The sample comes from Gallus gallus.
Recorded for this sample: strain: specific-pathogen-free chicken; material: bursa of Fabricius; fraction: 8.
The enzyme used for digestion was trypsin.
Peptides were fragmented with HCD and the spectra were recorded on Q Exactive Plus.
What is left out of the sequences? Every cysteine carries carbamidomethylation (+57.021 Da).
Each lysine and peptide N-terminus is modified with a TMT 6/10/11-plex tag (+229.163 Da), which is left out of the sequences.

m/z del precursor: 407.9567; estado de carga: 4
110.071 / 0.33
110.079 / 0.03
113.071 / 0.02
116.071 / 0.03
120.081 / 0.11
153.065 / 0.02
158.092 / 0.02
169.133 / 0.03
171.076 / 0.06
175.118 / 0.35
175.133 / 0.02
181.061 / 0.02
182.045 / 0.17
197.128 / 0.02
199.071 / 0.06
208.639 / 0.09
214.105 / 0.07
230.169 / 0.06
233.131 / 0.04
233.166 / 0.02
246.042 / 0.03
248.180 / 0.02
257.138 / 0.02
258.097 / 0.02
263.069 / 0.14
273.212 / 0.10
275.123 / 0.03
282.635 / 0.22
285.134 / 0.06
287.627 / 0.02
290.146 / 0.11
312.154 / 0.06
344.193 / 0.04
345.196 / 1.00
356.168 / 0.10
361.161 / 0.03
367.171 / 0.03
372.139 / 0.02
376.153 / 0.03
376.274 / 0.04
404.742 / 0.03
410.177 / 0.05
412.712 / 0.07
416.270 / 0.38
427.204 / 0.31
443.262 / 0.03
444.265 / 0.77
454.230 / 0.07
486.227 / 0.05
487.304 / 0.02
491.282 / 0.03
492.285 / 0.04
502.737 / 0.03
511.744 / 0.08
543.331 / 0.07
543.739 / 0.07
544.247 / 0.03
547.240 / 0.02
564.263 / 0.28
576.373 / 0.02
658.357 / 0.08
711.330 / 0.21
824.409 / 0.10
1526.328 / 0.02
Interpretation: DVVDM[Oxidation]LFHHDR
Estimated probability: 0.99
Mods: oxidation on M5; Calculated monoisotopic mass: 1627.7980 Da; Precursor mass error: -0.2 ppm; Backbone bonds with an ion: 10 of 10; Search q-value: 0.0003; Neutral mass: 1627.798 Da; Order not fixed by the main ion series: none
What each peak is: 345.20: b1; 444.27: b2; 416.27: a2; 175.12: y1; 110.07: imm. H; 427.20: y3; 564.26: y4; 282.64: y4 2+; 711.33: y5; 263.07: int DM[Oxidation]; 290.15: y2; 120.08: imm. F; 824.41: y6; 356.17: y5 2+; 658.36: b4; 511.74: y8-CH4SO 2+; 454.23: y7-CH4SO 2+; 214.11: y3 2+; 543.74: y8 2+; 543.33: b3; 412.71: y6 2+; 285.13: int FH; 230.17: intact tag; 486.23: y7 2+; 410.18: y3-NH3; 275.12: int HH; 376.15: int DM[Oxidation]L; 547.24: y4-NH3; 257.14: int FH-CO; 158.09: y1-NH3